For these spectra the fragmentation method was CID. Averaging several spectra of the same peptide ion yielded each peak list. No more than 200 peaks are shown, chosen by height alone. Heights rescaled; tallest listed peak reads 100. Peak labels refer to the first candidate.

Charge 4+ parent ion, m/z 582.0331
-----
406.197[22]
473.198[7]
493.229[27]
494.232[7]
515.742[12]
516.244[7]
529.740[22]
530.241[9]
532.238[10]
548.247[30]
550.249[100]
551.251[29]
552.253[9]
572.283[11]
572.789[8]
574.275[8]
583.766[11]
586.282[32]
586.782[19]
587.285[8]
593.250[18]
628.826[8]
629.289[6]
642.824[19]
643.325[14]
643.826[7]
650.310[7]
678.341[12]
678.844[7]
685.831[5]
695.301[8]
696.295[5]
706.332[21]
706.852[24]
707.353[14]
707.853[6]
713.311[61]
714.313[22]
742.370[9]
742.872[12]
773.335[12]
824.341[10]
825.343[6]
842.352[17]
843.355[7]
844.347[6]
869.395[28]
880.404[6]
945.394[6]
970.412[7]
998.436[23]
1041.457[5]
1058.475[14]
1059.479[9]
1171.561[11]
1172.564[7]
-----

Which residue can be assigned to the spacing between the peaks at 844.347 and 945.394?
Gap: 101.047 | Match: threonine (T) | Residue mass: 101.048

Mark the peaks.
493.23 → y5+
550.25 → y6+
713.31 → y7+
842.35 → y8+
970.41 → y10+
844.35 → b7+
945.39 → b8+
473.20 → b8++
1058.48 → b9+
529.74 → b9++
1171.56 → b10+
586.28 → b10++
642.82 → b11++
678.34 → b12++
706.85 → b13++
742.37 → b14++
532.24 → y6-H2O+
695.30 → y7-H2O+
824.34 → y8-H2O+
494.23 → y5+ isotope
530.24 → b9++ isotope
551.25 → y6+ isotope
552.25 → y6+ 2nd isotope
586.78 → b10++ isotope
587.29 → b10++ 2nd isotope
643.33 → b11++ isotope
643.83 → b11++ 2nd isotope
678.84 → b12++ isotope
696.30 → y7-H2O+ isotope
707.35 → b13++ isotope
707.85 → b13++ 2nd isotope
714.31 → y7+ isotope
742.87 → b14++ isotope
825.34 → y8-H2O+ isotope
843.36 → y8+ isotope
1059.48 → b9+ isotope
1172.56 → b10+ isotope

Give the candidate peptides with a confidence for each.
YKNEGHDTIILAGAEYGSGSSR (high)

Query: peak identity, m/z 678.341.
m/z 678.341 corresponds to b12++, i.e. the first 12 residues (YKNEGHDTIILA), charge 2+.

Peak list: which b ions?
b7, b8, b9, b10, b11, b12, b13 and b14.

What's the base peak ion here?
The ion y6+ gives the peak at m/z 550.249; it corresponds to the last 6 residues (GSGSSR), charge 1+.

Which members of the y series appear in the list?
y5, y6, y7, y8 and y10.